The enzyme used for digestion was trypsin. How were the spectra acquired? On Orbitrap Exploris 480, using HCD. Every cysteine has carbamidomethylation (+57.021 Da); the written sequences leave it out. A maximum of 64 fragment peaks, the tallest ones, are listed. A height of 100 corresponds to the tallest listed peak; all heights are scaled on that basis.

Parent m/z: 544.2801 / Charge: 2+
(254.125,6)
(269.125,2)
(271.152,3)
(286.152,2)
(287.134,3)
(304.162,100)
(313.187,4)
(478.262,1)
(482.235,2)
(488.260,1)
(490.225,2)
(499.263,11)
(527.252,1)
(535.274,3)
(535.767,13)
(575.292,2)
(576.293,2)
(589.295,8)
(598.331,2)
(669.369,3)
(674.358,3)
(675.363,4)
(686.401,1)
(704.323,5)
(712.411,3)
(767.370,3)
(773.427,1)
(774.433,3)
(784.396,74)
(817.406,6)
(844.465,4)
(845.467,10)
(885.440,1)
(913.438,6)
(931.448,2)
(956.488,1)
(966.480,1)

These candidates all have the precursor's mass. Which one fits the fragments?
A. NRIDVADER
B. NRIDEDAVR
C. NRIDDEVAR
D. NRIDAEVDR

NRIDVADER, candidate A. Compare the matched b and y ions: 11 for A, 6 for B, 6 for C and 6 for D.

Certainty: near certain
What each peak is: 254.125 = b2-NH3; 271.152 = b2; 286.152 = y2-H2O; 287.134 = y2-NH3; 304.162 = y2; 482.235 = b4-NH3; 490.225 = y4; 499.263 = b4; 535.274 = parent-H2O^2+; 535.767 = parent-NH3^2+; 589.295 = y5; 598.331 = b5; 669.369 = b6; 704.323 = y6; 767.370 = b7-NH3; 784.396 = b7; 817.406 = y7; 885.440 = a8; 913.438 = b8; 956.488 = y8-NH3